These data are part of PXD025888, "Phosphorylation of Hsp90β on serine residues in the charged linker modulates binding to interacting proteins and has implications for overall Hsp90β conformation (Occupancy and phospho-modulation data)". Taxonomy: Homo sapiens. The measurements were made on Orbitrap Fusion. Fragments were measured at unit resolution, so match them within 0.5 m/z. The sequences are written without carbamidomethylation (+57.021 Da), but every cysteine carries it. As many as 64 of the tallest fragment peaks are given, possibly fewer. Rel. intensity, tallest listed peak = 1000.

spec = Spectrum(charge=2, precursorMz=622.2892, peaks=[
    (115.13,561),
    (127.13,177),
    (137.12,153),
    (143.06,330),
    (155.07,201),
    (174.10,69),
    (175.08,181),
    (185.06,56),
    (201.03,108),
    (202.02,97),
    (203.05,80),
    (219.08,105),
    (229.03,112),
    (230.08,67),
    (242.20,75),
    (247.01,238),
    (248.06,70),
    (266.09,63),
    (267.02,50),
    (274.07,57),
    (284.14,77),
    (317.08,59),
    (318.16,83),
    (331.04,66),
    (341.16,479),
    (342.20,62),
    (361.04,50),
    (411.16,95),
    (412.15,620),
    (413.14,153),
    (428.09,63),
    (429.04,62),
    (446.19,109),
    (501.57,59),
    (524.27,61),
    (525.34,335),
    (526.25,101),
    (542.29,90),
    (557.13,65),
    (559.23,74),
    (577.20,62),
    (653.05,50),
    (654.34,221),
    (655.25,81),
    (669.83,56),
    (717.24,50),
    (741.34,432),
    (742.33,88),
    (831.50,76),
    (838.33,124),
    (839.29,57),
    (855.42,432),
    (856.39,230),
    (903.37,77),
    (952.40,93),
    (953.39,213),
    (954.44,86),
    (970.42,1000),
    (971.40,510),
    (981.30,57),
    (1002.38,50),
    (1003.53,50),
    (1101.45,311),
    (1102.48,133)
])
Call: AAMDNSEIAGEK[Label:13C(6)15N(2)] (99%)
Elemental formula: C43[13C]6H82N12[15N]2O21S; Calculated monoisotopic mass: 1242.5642 Da; Bond coverage: 10 of 11; Protein's organism: Homo sapiens; Neutral mass: 1242.564 Da; Residues the ladder does not order: none
Ion assignments: a2 115.13; y1-H2O 137.12; b2 143.06; y1 155.07; y2-H2O 266.09; b3 274.07; y2 284.14; y3 341.16; a4 361.04; y4 412.15; y4 isotope 413.14; y5 525.34; y5 isotope 526.25; y10-H2O++ 542.29; y6 654.34; y6 isotope 655.25; y7 741.34; y7 isotope 742.33; y8-NH3 838.33; y8-NH3 isotope 839.29; y8 855.42; y8 isotope 856.39; b9 903.37; y9-H2O 952.40; y9-NH3 953.39; y9-NH3 isotope 954.44; y9 970.42; y9 isotope 971.40; y10 1101.45; y10 isotope 1102.48